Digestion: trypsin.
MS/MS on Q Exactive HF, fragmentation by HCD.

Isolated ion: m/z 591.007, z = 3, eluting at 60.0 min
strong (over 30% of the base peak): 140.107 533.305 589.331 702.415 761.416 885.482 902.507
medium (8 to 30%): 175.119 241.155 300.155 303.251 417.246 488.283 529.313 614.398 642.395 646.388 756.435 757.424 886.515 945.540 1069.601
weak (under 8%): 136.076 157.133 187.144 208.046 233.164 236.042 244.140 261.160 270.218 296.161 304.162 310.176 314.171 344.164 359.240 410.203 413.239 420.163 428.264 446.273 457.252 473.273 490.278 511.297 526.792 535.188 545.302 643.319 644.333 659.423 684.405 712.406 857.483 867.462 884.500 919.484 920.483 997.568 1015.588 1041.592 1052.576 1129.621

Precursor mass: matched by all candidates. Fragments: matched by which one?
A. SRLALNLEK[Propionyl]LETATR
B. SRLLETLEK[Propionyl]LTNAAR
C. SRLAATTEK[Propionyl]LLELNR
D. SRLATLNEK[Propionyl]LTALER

D, sequence SRLATLNEK[Propionyl]LTALER. The b and y ion matches total 3 for A, 2 for B, 3 for C and 15 for D.

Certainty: strong, 90%
Assignments:
* 589.331 = y5
* 702.415 = y6
* 885.482 = b8
* 488.283 = y4
* 175.119 = y1
* 756.435 = b7
* 642.395 = b6
* 1069.601 = b9
* 417.246 = y3
* 529.313 = b5
* 614.398 = a6
* 1015.588 = y8
* 428.264 = b4
* 684.405 = y6-18
* 296.161 = int(EK[Propionyl]-18)
* 857.483 = a8
* 304.162 = y2
* 526.792 = b9-17^2
* 314.171 = int(EK[Propionyl])
* 244.140 = b2
* 1052.576 = b9-17
* 511.297 = b5-18
* 1129.621 = y9
* 997.568 = y8-18
* 867.462 = b8-18